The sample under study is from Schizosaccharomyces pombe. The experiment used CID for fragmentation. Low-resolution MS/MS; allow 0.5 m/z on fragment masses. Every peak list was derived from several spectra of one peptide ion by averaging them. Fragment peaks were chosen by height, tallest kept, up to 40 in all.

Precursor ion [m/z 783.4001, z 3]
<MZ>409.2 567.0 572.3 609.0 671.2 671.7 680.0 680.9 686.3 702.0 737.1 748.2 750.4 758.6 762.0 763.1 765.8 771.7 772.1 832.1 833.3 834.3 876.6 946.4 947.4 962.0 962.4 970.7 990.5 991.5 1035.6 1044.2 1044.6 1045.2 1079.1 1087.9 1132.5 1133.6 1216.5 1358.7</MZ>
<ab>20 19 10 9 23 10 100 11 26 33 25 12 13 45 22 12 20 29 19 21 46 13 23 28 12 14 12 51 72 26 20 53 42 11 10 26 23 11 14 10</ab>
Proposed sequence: VIVHSNLLNPEWLM[Oxidation]NYFSR
P(correct): 0.99
Molecular formula: C108H162N28O29S | Backbone bonds with an ion: 10 of 18 | Species: Schizosaccharomyces pombe | Stretches of unproven order: V1-L8, P10-E11
Peak identities: y3 (409.2), y8²⁺ (567.0), y4 (572.3), b11²⁺ (609.0), y10²⁺ (680.0), y5 (686.3), b12²⁺ (702.0), y11²⁺ (737.1), y18³⁺ or b13-NH3²⁺ (750.4), b13²⁺ (758.6), b14²⁺ (832.1), y6 (833.3), y6 M+1 (834.3), b8 (876.6), y7 (946.4), y7 M+1 (947.4), b16²⁺ (970.7), b9 (990.5), b9 M+1 (991.5), b17²⁺ (1044.2), b18²⁺ (1087.9), y8 (1132.5), y8 M+1 (1133.6), b11 (1216.5), y10 (1358.7)